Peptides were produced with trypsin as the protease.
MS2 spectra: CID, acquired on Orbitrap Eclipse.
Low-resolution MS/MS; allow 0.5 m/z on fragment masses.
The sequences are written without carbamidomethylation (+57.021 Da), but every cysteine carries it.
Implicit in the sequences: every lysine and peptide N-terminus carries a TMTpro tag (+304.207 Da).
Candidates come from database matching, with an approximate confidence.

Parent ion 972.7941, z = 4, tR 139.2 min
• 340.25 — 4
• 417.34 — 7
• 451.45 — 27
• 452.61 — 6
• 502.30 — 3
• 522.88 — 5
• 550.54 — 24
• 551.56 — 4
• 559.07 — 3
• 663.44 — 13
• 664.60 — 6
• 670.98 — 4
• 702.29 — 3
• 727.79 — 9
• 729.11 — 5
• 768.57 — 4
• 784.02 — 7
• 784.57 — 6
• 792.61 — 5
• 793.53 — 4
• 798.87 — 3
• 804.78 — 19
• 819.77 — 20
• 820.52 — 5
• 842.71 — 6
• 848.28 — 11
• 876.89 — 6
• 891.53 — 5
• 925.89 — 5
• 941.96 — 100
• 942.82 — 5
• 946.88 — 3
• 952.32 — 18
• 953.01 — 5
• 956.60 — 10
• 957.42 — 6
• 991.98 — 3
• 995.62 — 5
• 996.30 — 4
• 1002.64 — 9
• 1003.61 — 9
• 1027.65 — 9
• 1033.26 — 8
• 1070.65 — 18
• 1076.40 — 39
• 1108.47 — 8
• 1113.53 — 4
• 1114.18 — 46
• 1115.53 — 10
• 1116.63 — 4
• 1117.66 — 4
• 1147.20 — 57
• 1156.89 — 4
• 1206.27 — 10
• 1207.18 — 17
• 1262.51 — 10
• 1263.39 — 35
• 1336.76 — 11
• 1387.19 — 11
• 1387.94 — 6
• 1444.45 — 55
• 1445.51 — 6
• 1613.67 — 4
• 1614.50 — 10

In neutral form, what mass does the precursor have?
Applying (m/z − 1.00728) × 4 yields 3887.147 Da.

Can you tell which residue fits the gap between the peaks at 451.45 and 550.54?
The separation is 99.09, consistent with valine (V) at residue mass 99.07.

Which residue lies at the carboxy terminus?
Lysine (K)

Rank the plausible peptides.
1. RDGSIPLPAEILAGGCAGGSQVIFTNPLEIVK (very high)

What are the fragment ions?
451.45  y1
550.54  y2
819.77  b13++
663.44  y3
1387.19  b25++
848.28  b14++
1262.51  b23++
1206.27  b22++
956.60  b16++
727.79  b11++
1002.64  y6
784.02  b12++
417.34  b5++
664.60  y3 13C
452.61  y1 13C
792.61  y4
551.56  y2 13C
1613.67  b29++
670.98  b10++
1156.89  b21++
559.07  y7++